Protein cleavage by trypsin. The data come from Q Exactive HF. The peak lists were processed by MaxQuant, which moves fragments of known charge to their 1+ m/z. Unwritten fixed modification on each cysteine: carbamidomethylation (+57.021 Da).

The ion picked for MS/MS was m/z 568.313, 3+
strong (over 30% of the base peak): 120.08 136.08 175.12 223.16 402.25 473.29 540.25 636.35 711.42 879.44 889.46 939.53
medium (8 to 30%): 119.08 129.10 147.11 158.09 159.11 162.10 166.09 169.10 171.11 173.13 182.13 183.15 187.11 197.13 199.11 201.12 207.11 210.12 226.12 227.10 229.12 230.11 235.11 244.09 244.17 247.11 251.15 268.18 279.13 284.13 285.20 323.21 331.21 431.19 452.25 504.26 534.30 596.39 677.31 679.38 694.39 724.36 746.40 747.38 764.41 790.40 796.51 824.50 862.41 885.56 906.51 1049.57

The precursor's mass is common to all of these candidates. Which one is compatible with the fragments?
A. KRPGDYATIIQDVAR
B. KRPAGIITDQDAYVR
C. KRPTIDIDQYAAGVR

C, which is KRPTIDIDQYAAGVR. b and y ions matched in the spectrum: 3 for A, 2 for B and 13 for C.

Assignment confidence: very high, 99%
Fragment matches: immonium Y = 136.08; y1-NH3 = 158.09; internal PT-CO = 171.11; y1 = 175.12; internal PT = 199.11; internal ID-CO = 201.12; internal YA-CO = 207.11; internal ID = 229.12; internal YA = 235.11; internal DQ = 244.09; b2-NH3 = 268.18; b2 = 285.20; y3 = 331.21; y4 = 402.25; y5 = 473.29; b9(2+) = 534.30; b5 = 596.39; y6 = 636.35; b6-NH3 = 694.39; b6 = 711.42; y7-NH3 = 747.38; y7 = 764.41; a7 = 796.51; b7 = 824.50; y8-NH3 = 862.41; y8 = 879.44; b8 = 939.53; b9-H2O = 1049.57